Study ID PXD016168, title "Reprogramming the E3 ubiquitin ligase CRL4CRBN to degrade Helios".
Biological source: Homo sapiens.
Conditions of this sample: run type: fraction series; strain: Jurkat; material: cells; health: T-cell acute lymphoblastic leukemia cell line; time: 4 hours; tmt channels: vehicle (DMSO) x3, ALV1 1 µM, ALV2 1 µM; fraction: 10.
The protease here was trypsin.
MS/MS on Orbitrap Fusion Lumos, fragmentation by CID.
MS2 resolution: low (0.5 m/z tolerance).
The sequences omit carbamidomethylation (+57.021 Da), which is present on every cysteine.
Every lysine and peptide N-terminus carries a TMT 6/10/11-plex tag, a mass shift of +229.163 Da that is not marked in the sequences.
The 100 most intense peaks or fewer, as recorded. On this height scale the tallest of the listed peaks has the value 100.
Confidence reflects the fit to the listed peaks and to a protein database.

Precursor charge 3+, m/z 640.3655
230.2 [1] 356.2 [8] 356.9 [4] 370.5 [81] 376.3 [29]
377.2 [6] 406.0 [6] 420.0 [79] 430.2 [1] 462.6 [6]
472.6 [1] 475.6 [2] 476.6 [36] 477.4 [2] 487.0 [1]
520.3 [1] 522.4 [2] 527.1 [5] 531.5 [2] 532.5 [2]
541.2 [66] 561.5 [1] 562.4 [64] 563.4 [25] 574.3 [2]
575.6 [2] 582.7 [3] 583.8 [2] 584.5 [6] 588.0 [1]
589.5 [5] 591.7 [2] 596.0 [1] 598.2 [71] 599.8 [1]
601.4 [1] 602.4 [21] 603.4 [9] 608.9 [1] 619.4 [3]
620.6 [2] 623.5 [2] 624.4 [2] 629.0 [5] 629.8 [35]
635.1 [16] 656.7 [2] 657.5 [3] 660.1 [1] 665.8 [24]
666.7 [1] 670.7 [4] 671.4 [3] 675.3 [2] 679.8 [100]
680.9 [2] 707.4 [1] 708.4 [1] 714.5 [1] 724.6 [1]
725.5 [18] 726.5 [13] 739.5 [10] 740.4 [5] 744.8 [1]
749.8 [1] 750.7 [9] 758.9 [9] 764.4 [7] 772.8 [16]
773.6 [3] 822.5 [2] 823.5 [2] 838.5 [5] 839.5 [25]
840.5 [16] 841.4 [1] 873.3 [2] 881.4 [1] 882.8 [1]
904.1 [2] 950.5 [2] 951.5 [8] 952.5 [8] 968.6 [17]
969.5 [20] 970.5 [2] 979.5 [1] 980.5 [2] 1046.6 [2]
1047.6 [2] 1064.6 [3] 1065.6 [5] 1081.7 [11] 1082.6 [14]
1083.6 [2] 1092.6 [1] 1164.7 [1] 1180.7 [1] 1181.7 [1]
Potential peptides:
* SLTAHVIENYWK | 99%
Elemental formula: C84[13C]8H141N19[15N]2O23
Error: +1.5 ppm
Observed mass: 1918.075 Da
Labelled peaks: 370.5: b5++; 376.3: y1+; 377.2: y1+ M+1; 420.0: b6++; 476.6: b7++; 531.5: b3+; 541.2: b8++ or y6++; 562.4: y2+; 563.4: y2+ M+1; 584.5: b4-H2O+; 598.2: b9++; 602.4: b4+; 603.4: b4+ M+1; 679.8: b10++; 725.5: y3+; 739.5: b5+; 740.4: b5+ M+1; 772.8: b11++; 822.5: y4-NH3+; 838.5: b6+; 839.5: y4+; 840.5: y4+ M+1; 951.5: y5-NH3+ or b7+; 968.6: y5+; 1064.6: y6-NH3+; 1081.7: y6+